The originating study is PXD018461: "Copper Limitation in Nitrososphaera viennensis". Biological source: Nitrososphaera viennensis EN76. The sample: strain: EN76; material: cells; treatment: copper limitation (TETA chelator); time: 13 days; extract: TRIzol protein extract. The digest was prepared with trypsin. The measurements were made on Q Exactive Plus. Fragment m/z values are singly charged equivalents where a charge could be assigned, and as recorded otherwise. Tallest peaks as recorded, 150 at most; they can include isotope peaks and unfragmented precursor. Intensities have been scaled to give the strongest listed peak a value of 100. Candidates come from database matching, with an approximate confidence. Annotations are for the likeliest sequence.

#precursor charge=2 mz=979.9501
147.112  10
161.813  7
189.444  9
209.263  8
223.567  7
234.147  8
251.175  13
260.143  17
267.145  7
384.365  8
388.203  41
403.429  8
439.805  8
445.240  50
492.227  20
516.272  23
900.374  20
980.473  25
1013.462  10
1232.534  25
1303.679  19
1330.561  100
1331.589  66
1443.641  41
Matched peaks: 147.112 y1, 260.143 b2, 388.203 b3, 492.227 y4, 900.374 y7, 1013.462 y8, 1330.561 y11, 1443.641 y12
Sequences that fit:
1) MKQQIGEMIC(cam)TFC(cam)NAK (confidence 0.99)
Modifications: carbamidomethylation on C10 and carbamidomethylation on C13 | Formula: C81H135N23O25S4 | Explained intensity: 47% | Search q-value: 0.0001 | Species: Nitrososphaera viennensis | Measured neutral mass: 1957.886 Da | Order taken from the database: M1-K2, G6-M8, C10-F12, C13-A15